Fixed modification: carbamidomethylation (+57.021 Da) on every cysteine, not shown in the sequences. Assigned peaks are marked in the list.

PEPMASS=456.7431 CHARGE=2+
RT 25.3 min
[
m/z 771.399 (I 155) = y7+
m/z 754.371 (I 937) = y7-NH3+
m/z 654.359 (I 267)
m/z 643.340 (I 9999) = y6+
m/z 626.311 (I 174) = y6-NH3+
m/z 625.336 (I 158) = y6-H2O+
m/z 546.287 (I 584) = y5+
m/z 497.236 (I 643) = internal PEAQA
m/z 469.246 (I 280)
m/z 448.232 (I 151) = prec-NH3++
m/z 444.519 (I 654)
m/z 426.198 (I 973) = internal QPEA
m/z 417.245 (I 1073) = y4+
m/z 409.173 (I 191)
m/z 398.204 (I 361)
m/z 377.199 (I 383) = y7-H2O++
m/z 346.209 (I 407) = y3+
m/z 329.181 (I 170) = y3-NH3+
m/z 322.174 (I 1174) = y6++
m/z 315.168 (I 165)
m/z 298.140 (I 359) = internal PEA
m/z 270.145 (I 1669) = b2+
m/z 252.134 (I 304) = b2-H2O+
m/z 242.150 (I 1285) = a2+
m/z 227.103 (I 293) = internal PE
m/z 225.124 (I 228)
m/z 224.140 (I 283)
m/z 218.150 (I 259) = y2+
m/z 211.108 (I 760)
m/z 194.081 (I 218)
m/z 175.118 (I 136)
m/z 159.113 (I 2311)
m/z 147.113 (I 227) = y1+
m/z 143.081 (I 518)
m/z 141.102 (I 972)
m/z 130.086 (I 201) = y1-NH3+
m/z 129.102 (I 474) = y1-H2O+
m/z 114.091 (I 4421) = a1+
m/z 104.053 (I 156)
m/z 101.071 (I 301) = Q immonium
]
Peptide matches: {"[Acetyl]-VQPEAQAK": "99%"}
Elemental formula: C39H65N11O14
Precursor mass error: +0.4 ppm
Protein's organism: Homo sapiens
Neutral mass: 911.472 Da

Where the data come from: Sample organism: Homo sapiens. The proteins had been digested by trypsin. Frag. method: HCD.